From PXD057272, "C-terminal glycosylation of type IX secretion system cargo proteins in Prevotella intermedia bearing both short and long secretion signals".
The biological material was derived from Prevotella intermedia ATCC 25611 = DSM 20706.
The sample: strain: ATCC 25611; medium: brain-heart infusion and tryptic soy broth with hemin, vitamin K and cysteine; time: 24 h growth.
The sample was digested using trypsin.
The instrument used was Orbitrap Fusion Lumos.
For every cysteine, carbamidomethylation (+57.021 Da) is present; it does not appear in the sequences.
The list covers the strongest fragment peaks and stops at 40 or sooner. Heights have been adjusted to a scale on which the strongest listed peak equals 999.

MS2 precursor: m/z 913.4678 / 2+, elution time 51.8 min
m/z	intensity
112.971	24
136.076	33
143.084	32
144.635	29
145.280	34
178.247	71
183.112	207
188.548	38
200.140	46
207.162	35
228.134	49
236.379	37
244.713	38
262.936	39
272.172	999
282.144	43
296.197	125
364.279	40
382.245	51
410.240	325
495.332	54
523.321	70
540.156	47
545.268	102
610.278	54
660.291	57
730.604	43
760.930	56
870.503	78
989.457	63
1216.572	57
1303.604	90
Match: [Delta:H(2)C(2)]-VGLNISNITDIDGTDPR
Probability correct: 0.90
Monoisotopic mass: 1824.9218 Da | Bond coverage: 9 of 16 | Order taken from the database: V1-G2, N7-I8, T9-I11, G13-D15, P16-R17
Peaks accounted for:
112.971	24	?
136.076	33	?
143.084	32	?
144.635	29	?
145.280	34	?
178.247	71	?
183.112	207	b2
188.548	38	?
200.140	46	LN-28 internal
207.162	35	?
228.134	49	LN internal
236.379	37	?
244.713	38	?
262.936	39	?
272.172	999	y2
282.144	43	?
296.197	125	b3
364.279	40	?
382.245	51	a4
410.240	325	b4
495.332	54	a5
523.321	70	b5
540.156	47	?
545.268	102	y5
610.278	54	?
660.291	57	y6
730.604	43	?
760.930	56	?
870.503	78	?
989.457	63	y9
1216.572	57	y11
1303.604	90	y12